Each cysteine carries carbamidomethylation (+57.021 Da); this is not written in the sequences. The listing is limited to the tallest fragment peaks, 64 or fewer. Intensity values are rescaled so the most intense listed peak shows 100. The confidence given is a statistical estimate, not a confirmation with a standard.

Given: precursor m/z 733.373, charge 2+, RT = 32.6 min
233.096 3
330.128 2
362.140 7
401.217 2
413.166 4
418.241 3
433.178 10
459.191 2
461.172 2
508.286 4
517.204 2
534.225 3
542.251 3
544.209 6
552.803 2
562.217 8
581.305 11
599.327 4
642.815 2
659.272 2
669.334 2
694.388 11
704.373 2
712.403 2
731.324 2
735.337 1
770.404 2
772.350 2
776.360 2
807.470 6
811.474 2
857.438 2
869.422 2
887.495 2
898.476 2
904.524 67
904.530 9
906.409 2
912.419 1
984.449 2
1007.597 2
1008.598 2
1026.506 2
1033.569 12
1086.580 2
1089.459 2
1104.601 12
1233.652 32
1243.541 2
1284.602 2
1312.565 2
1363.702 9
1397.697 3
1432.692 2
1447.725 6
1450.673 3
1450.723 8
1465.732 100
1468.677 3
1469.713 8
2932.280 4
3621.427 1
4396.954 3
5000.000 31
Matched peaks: {"418.241": "y(3)", "581.305": "y(4)", "694.388": "y(5)", "807.470": "y(6)", "904.524": "y(7)", "1033.569": "y(8)", "1104.601": "y(9)", "552.803": "y(9)++", "1233.652": "y(10)", "233.096": "b(2)", "362.140": "b(3)", "433.178": "b(4)", "562.217": "b(5)", "659.272": "b(6)", "772.350": "b(7)", "401.217": "y(3)-NH3", "887.495": "y(7)-NH3", "508.286": "y(8)-H2O++", "1086.580": "y(9)-H2O", "544.209": "b(5)-H2O", "534.225": "a(5)", "1465.732": "precursor", "330.128": "internal EAE", "461.172": "internal MEAE"}
Best hit: TMEAEPIIYKDR [secure]
Modifications: none | Formula: C64H104N16O21S | Monoisotopic mass: 1464.7283 Da | Backbone bonds with an ion: 8 of 11 | Order taken from the database: T1-M2, K10-R12

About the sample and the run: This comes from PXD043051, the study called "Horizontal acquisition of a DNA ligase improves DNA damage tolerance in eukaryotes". The material is from Adineta vaga. Recorded for this sample: material: whole animal soluble protein extract. Protease: trypsin. The instrument used was timsTOF Pro.